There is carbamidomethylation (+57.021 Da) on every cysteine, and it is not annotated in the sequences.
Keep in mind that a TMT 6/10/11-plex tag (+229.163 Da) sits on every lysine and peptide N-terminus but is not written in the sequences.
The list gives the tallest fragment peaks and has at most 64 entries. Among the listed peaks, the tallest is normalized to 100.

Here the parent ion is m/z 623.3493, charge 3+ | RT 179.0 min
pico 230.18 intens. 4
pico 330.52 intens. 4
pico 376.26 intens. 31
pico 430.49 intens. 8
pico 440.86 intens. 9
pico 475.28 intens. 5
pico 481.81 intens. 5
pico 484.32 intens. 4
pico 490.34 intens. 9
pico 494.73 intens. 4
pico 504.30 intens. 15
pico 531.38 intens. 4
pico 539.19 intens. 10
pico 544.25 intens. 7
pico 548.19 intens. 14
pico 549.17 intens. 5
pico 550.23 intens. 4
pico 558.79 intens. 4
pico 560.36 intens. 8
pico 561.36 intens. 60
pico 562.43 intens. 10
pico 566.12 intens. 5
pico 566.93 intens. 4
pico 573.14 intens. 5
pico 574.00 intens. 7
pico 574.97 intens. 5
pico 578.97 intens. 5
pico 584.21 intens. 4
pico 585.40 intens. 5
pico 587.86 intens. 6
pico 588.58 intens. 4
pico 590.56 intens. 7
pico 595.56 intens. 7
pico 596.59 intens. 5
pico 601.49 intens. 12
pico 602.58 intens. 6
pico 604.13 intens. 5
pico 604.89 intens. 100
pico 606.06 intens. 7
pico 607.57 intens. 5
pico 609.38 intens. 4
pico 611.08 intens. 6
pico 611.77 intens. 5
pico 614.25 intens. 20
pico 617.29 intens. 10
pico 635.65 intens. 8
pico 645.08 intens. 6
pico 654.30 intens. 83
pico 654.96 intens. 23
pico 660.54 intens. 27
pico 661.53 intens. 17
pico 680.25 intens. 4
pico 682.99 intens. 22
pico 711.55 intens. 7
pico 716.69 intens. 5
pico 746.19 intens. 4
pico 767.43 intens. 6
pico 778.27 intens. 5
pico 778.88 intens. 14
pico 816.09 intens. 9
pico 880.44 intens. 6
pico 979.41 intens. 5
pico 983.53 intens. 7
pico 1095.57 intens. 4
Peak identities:
m/z 376.26: y1 +K
m/z 504.30: y2 +Q
m/z 561.36: y3 +G
m/z 660.54: y4 +V
m/z 767.43: b4
m/z 880.44: b5 +L
m/z 440.86: b5^2
m/z 484.32: b6^2 +S
m/z 1095.57: b7 +Q
m/z 548.19: b7^2
m/z 604.89: b8^2 +L
m/z 654.30: b9^2 +V
m/z 539.19: b7-18^2
m/z 562.43: y3+i
Likeliest peptide: DCYVLSQLVGQK
ID confidence: very strong
Modified residues: only the fixed ones
Theoretical neutral mass: 1867.0279 Da
Intensity explained: 52%
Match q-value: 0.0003
Protein: Arsenite methyltransferase (As3mt, Q8VHT6)
Taxon: Rattus norvegicus
Observed mass: 1867.026 Da

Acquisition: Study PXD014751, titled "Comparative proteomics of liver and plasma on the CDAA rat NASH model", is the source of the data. Organism(s): Rattus norvegicus. Proteins were cut into peptides with trypsin. Instrument = Orbitrap Fusion Lumos; fragmentation = CID. Fragments were measured at unit resolution, so match them within 0.5 m/z.